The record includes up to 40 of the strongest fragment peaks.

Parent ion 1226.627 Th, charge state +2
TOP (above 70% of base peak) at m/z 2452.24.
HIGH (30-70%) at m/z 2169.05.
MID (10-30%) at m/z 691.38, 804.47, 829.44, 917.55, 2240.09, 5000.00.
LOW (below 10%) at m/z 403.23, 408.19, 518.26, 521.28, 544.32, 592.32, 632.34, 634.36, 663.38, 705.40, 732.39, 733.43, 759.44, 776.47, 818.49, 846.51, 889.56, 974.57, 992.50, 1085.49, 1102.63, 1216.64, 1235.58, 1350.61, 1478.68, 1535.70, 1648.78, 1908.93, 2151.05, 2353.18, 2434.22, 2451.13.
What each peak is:
403.23  y3
518.26  y4
544.32  b5
732.39  y6
829.44  y7
1216.64  b11-NH3
1908.93  y16
2151.05  y18-H2O
2169.05  y18
2240.09  y19
2353.18  y20
2452.24  p
Putative IDs: {"VIAPYYLLGQDQDFPTLDLDR": "good, 90%"}
Modified residues: none
Formula: C113H170N26O35
Theoretical neutral mass: 2451.2322 Da
Backbone bonds with an ion: 8 of 20
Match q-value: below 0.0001
Observed mass: 2451.239 Da
Residues whose order the peaks leave open: P4-Y5, Y6-F14, T16-L17, L19-R21

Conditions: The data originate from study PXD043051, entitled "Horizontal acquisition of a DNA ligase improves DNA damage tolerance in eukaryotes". The sample material stems from Adineta vaga. Experimental condition: material: whole animal soluble protein extract. The peptides result from digestion with trypsin. What were the spectra measured on? timsTOF Pro.